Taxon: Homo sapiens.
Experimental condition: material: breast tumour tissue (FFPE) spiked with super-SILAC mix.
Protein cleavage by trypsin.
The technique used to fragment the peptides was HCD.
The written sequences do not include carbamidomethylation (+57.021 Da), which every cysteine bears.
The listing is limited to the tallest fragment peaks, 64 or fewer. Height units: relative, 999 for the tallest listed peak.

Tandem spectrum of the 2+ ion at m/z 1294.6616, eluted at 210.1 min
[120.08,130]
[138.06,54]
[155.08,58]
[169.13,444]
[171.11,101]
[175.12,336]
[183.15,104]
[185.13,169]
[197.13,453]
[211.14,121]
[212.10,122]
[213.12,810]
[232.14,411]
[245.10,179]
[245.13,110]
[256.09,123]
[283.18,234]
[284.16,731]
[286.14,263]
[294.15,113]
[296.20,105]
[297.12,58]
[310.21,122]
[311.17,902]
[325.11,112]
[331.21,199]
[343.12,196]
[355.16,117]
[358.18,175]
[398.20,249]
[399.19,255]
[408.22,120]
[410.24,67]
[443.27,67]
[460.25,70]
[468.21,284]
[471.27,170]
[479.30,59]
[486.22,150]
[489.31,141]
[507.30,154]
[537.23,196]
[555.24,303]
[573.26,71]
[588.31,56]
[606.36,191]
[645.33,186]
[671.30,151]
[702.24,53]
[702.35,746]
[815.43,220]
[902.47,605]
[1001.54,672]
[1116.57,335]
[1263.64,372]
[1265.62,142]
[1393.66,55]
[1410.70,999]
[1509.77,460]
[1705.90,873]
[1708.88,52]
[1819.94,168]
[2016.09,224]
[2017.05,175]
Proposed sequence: (carb)-AVANSSPVNPVVFFDVSIGGQEVGR - 99%
Modified residues: carbamylation on the N-terminus; Calculated mass: 2587.3031 Da; Precursor error: +2.2 ppm; Protein match: Peptidyl-prolyl cis-trans isomerase H (PPIH, O43447); Protein positions: 2-26; Observed mass: 2587.309 Da; Residues whose order the peaks leave open: A1-S6, P7-V8, P10-V11
Fragment matches:
imm F 120.08
internal PV-CO 169.13
internal VA 171.11
y1+ 175.12
internal PV 197.13
internal NP 212.10
y2+ 232.14
internal SPV 284.16
internal EVG 286.14
internal PVV 296.20
internal PVN 311.17
y3+ 331.21
internal SPVN 398.20
internal PVNP 408.22
internal PVVF 443.27
y4+ 460.25
internal PVNPV 507.30
b6+ 573.26
y5+ 588.31
internal PVNPVV 606.36
y6+ 645.33
y7+ 702.35
y8+ 815.43
y9+ 902.47
y10+ 1001.54
y11+ 1116.57
y12+ 1263.64
y13+ 1410.70
y14+ 1509.77
y16+ 1705.90
y17+ 1819.94